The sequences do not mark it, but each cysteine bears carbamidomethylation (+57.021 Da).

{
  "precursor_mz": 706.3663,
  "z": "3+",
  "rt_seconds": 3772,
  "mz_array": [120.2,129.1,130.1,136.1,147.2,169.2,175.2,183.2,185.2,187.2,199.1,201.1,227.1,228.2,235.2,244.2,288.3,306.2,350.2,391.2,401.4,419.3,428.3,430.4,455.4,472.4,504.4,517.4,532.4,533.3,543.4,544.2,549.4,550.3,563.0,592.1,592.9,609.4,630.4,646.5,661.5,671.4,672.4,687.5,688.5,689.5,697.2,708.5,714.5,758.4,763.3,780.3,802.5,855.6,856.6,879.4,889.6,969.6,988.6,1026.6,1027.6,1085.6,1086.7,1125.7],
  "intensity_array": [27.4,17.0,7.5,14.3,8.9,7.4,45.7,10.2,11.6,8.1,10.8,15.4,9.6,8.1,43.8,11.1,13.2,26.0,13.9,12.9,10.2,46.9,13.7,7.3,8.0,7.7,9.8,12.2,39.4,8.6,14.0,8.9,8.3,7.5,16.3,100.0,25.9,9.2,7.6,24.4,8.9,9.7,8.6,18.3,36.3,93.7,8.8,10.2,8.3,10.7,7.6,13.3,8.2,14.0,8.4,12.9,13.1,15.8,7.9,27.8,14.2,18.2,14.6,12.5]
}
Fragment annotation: 175.2 is y1+, 288.3 is y2+, 430.4 is y4+, 517.4 is y5+, 630.4 is y6+, 687.5 is y7+, 758.4 is y8+, 855.6 is y9+, 428.3 is y9++, 969.6 is y11+, 1026.6 is y12+, 1125.7 is y13+, 235.2 is b2+, 350.2 is b3+, 780.3 is b7+, 879.4 is b8+, 763.3 is b7-NH3+, 671.4 is b14-H2O++, 120.2 is Imm-F, 856.6 is y9+ isotope, 1027.6 is y12+ isotope
Call: FSDESDVVIVGGGPAGLSAAIR
Est. probability: 0.99
Formula: C92H149N25O32; Explained intensity: 32%; Backbone bonds with an ion: 15 of 21; Protein's organism: Exaiptasia diaphana; Precursor neutral mass: 2116.077 Da

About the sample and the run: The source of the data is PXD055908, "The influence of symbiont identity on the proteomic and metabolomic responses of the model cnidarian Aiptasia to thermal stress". Biological source: Exaiptasia diaphana. Experimental condition: material: host tissue fraction (symbionts removed). Proteins were subjected to digestion with trypsin. Instrument: Orbitrap Fusion Lumos (fragmentation by HCD). The fragment scans are low resolution (about ±0.5 m/z).